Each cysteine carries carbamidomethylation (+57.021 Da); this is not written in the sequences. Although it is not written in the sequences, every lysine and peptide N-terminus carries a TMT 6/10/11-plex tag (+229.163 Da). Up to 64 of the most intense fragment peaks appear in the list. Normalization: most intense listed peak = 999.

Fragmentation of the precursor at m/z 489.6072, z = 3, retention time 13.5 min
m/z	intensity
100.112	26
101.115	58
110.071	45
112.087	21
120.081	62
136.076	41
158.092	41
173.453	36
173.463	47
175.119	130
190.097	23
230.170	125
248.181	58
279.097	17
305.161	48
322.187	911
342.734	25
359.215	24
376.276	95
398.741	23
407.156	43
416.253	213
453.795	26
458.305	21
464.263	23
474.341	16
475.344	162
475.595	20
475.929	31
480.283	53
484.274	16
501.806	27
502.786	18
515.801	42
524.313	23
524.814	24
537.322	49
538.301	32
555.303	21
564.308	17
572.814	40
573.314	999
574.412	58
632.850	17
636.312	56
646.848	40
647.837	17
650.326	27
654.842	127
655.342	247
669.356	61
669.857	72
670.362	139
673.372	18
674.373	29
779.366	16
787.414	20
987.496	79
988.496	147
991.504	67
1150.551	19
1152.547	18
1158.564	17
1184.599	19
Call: EKDQADFR (99%)
PTMs: only the fixed ones | Elemental formula: C58[13C]8H105N15[15N]2O20 | Precursor error: +4.6 ppm | Bonds covered: 6 of 7 | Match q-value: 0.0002 | Protein: Far upstream element-binding protein 3 (FUBP3, Q96I24) | Order taken from the database: K2-D3
Peaks accounted for: 112.087 immonium R-NH3; 120.081 immonium F; 158.092 y1-NH3; 175.119 y1; 230.170 cleaved tag; 305.161 y2-NH3; 322.187 y2; 359.215 b1; 416.253 b3 2+; 480.283 b4 2+; 515.801 b5 2+; 564.308 b6-H2O 2+; 573.314 b6 2+; 636.312 y5; 646.848 b7 2+

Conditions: The biological material was derived from Homo sapiens. Experimental condition: material: sperm from semen; clinical group: normal. Digestion protease: trypsin. The measurements used Orbitrap Fusion as the mass spectrometer and HCD for fragmentation.